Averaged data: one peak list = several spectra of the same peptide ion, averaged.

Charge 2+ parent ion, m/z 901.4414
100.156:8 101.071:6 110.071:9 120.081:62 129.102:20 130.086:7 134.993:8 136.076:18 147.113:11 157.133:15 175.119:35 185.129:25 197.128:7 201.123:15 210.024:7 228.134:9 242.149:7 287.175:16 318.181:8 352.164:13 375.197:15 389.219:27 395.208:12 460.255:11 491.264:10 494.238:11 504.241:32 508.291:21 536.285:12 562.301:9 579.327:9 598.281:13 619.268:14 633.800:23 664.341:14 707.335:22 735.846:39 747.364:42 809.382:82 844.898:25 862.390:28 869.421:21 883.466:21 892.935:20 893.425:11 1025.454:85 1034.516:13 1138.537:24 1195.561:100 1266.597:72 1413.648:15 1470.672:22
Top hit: LAFGFAGIYDKDEAER
Estimated probability: 99%
Not ruled out: n/a
Modifications: none
Share of listed intensity explained: 79%
Bond coverage: 14 of 15
Residues whose order the peaks leave open: A14-E15
Assignments: 120.081 [imm F], 136.076 [imm Y], 157.133 [a2+], 175.119 [y1+], 185.129 [b2+], 242.149 [internal AGI], 352.164 [internal FGF], 375.197 [y3+], 389.219 [b4+], 504.241 [y4+], 508.291 [a5+], 536.285 [b5+], 598.281 [y10++], 619.268 [y5+], 633.800 [y11++], 664.341 [b7+], 707.335 [y12++], 735.846 [y13++], 747.364 [y6+], 809.382 [y14++], 844.898 [y15++], 862.390 [y7+], 892.935 [precursor-NH3++], 893.425 [precursor-NH3++ isotope], 1025.454 [y8+], 1138.537 [y9+], 1195.561 [y10+], 1266.597 [y11+], 1413.648 [y12+], 1470.672 [y13+]

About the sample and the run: The origin of the sample is Escherichia coli. Peptide fragmentation: HCD.